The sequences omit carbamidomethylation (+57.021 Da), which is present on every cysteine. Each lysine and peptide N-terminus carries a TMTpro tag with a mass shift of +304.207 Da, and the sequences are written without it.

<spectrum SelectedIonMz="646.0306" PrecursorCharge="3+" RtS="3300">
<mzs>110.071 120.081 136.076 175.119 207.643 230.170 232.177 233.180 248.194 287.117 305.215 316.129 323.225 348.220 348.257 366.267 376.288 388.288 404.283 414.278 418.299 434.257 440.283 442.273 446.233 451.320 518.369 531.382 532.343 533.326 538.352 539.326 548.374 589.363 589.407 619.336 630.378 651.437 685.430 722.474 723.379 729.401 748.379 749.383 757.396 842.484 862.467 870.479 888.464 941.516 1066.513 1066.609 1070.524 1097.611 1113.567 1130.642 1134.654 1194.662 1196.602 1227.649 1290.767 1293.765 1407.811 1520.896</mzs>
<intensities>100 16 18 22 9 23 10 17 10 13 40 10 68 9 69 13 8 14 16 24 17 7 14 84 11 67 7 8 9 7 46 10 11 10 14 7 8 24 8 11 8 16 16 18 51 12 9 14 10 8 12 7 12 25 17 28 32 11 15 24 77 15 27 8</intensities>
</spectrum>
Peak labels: 110.07 = imm. H | 442.27 = b1 | 451.32 = y1 | 757.40 = b3 | 538.35 = y2 | 305.22 = cleaved tag | 651.44 = y3 | 414.28 = a1 | 1113.57 = b7 | 729.40 = a3 | 1196.60 = b8-H2O | 870.48 = b4 | 842.48 = a4 | 722.47 = y4 | 539.33 = b2 | 941.52 = b5 | 1066.61 = y8
Peptide matches:
* HPW(diox)IAGDTALSK (90%)
Calculated mass: 1935.0711 Da; Precursor mass error: -0.6 ppm; Organism: Rattus norvegicus; Neutral mass: 1935.070 Da; Order not fixed by the main ion series: G6-D7

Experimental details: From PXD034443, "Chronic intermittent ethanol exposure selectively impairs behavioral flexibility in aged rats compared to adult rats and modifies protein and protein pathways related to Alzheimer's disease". The biological source of the sample is Rattus norvegicus. The sample: material: hippocampus; time: aged (70 weeks old at start); tmt mix: ethanol gavage and water gavage rats; fraction: 11. Protease used: trypsin. The mass spectrometer was Q Exactive HF.